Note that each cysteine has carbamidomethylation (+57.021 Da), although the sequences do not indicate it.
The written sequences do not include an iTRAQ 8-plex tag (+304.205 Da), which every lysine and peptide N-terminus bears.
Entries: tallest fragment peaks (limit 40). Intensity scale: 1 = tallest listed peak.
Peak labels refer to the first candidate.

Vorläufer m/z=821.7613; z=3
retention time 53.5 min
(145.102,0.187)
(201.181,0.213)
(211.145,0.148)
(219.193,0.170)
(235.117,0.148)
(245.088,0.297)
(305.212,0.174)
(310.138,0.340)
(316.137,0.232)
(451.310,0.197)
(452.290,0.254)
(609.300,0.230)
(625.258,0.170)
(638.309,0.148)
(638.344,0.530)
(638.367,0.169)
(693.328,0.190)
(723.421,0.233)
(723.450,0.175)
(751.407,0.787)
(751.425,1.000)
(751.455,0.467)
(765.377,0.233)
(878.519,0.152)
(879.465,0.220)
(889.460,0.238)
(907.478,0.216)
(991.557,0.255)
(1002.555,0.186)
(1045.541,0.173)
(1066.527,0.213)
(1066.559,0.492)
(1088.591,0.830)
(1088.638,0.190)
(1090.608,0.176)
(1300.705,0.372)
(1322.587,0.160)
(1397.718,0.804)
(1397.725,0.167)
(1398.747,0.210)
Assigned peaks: {"305.212": "whole tag", "310.138": "internal-PPD", "609.300": "y5", "638.344": "b3", "751.425": "b4", "765.377": "y7", "991.557": "y9", "1002.555": "b7-CH4SO", "1066.559": "b7", "1088.591": "y10", "1300.705": "y12", "1397.725": "y13"}
Possible identities:
1. FEGIPM[+15.9949]APPDPILGVSEAFR, 90%
Elemental formula: C106[13C]7H175N26[15N]O32S
Mass error: -8.2 ppm
Intensity explained: 41%
Bonds covered: 8 of 19
Neutral mass: 2462.262 Da

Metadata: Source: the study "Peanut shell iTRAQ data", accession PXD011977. Organism: Arachis hypogaea. Experimental condition: run type: fraction series; material: shell; extract: high-pH reversed-phase peptide fraction; itraq channels: mixed treatment conditions. The proteins were cleaved with trypsin. The mass spectrometer used for acquisition was TripleTOF 5600.